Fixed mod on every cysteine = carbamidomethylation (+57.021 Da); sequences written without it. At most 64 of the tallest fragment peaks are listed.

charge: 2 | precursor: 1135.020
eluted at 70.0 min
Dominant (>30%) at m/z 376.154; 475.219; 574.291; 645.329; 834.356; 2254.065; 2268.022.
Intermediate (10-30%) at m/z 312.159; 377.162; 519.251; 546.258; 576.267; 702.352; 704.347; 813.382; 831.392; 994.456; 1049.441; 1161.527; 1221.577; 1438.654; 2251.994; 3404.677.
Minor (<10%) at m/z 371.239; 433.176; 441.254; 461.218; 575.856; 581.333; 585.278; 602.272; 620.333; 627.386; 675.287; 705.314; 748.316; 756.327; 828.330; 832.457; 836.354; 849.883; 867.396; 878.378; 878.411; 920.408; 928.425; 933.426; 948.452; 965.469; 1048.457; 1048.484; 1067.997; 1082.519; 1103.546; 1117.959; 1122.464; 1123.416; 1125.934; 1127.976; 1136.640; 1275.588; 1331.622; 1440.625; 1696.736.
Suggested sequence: DLM(+15.99)VVAGEYNIDVEEGSEQR, probability 0.99
Modified residues: oxidation on M3 | Formula: C94H149N25O38S | Calculated monoisotopic mass: 2268.0216 Da | Share of listed intensity explained: 46% | Bonds covered: 14 of 19 | Precursor neutral mass: 2268.025 Da | Residues the ladder does not order: D1-M3, S17-R20
Identified fragments: 376.154 [b3], 475.219 [b4], 519.251 [y4], 574.291 [b5], 576.267 [y5], 581.333 [b6-CH4SO], 645.329 [b6], 702.352 [b7], 705.314 [y6], 813.382 [b8-H2O], 831.392 [b8], 834.356 [y7], 933.426 [y8], 994.456 [b9], 1048.457 [y9], 1161.527 [y10], 1221.577 [b11], 1275.588 [y11], 1438.654 [y12]

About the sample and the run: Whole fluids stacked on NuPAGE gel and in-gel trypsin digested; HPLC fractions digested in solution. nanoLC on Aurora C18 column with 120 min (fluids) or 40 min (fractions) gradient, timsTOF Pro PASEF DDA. Digest: trypsin. The mass spectrometer used for acquisition was timsTOF Pro.